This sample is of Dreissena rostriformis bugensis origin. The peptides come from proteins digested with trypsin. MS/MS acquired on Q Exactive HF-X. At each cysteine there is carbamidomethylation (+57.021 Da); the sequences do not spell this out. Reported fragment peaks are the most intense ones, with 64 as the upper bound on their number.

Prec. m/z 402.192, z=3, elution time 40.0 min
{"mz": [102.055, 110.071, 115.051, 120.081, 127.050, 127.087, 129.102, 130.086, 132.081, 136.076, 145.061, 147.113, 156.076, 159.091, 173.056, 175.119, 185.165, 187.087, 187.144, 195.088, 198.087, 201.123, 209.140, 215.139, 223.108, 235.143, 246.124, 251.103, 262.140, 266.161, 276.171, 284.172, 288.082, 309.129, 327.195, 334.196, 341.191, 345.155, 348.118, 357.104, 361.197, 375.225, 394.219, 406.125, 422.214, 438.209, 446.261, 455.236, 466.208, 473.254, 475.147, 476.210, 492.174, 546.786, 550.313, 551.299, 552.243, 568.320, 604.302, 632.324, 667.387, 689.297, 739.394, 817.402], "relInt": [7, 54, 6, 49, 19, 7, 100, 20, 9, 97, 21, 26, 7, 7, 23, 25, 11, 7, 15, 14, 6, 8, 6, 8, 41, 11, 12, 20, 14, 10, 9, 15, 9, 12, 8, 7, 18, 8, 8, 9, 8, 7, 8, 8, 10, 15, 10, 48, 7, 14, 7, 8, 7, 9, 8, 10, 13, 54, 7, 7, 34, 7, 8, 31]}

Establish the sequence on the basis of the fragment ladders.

The precursor's neutral mass is 1203.554 Da, given m/z 402.192 and charge 3+.

y series (read from the C-terminus; start 19.018, water plus a proton):
y1 147.113: +128.095 = K
y2 284.172: +137.059 = H
y3 341.191: +57.019 = G
y4 455.236: +114.045 = N
y5 568.320: +113.084 = L/I
y6 667.387: +99.067 = V
Intact peptide (MH+) less the final y ion: 537.17 = residues left unassigned

b series | from N-terminus | start H+ (1.007):
b2 173.056: +172.049 = maybe D + G; order not shown
b3 288.082: +115.026 = D

Across the two ladders, b 288.082 to the complement of y 667.387: 250.10 = maybe S + Y; order not shown

That gives {172.049}D{250.10}VLNGHK; these steps do not settle the rest. Any L could be I.

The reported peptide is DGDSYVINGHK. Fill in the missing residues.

172.049 = DG (calculated 172.048)
250.10 = SY (calculated 250.095)
The peptide's calculated mass is 1203.552 Da.

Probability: 0.99
Marked peaks: immonium H = 110.071, y(1)-H2O+ = 129.102, y(1)-NH3+ = 130.086, immonium Y = 136.076, a(2)+ = 145.061, y(1)+ = 147.113, b(2)+ = 173.056, int(GH) = 195.088, int(SY-CO) = 223.108, int(SY) = 251.103, y(2)-H2O+ = 266.161, y(2)+ = 284.172, b(3)+ = 288.082, int(NGH) = 309.129, y(6)++ = 334.196, y(3)+ = 341.191, b(4)-H2O+ = 357.104, int(INGH) = 422.214, y(4)-NH3+ = 438.209, y(4)+ = 455.236, y(5)-NH3+ = 551.299, y(5)+ = 568.320, y(6)+ = 667.387
Probably mixed in: IFKGQGEALDK [z=3] - y(2)+ = 262.140, y(3)+ = 375.225, y(4)+ = 446.261, y(6)+ = 632.324, y(8)+ = 817.402